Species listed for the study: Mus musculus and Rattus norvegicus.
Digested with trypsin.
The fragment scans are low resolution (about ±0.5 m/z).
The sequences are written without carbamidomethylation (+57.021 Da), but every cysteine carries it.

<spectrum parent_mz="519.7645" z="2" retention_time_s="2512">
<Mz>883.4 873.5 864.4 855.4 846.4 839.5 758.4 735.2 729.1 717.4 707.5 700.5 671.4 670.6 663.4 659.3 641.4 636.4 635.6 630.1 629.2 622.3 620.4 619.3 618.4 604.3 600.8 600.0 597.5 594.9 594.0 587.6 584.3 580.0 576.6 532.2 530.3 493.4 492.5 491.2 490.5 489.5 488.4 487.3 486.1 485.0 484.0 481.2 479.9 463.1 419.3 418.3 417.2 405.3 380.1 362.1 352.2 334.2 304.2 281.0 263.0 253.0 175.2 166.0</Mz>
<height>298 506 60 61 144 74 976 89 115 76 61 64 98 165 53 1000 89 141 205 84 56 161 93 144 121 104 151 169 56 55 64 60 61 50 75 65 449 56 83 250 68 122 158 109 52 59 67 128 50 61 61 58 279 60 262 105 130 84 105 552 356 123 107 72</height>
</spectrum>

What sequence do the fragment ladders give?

For the precursor at m/z 519.7645 in charge state 2+, the neutral mass is 1037.514 Da.

y-ion ladder, read starting at the C-terminus, from H2O plus a proton (19.018):
y1 175.2: +156.2 = R
y2 304.2: +129.0 = E
y3 417.2: +113.0 = L/I
y4 530.3: +113.1 = L/I
y5 659.3: +129.0 = E
y6 758.4: +99.1 = V
y7 873.5: +115.1 = D
From the final y ion to the whole peptide (MH+): 165.0 = residues left unassigned

The b ions, taken from the N-terminus, build up from a proton (1.007):
b ion 166.0: +165.0 = residues left unassigned
b ion 281.0: +115.0 = D
b ion 380.1: +99.1 = V
b ion 622.3: +242.2 = perhaps E + L/I, or K/Q + N (order unknown)
b ion 735.2: +112.9 = L/I
b ion 864.4: +129.2 = E
Mass difference, last b ion to MH+ minus H2O: 156.1 = R

Together the steps give [gap 165.0]DVELLER, with each open stretch written as its mass. Any L could be I.

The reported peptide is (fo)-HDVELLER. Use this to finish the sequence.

165.0 Da is (fo)-H, whose residues add up to 165.054.
The whole peptide comes to 1037.514 Da, against 1037.514 measured.

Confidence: 90%
Annotation:
659.3 y5
758.4 y6
281.0 b2
873.5 y7
530.3 y4
263.0 b2-18
417.2 y3
380.1 b3
491.2 b4-18
622.3 b5
846.4 b7-18
352.2 a3
481.2 a4
253.0 a2
175.2 y1
304.2 y2
362.1 b3-18
604.3 b5-18
735.2 b6
717.4 b6-18
166.0 b1
855.4 y7-18
864.4 b7
418.3 y3 iso1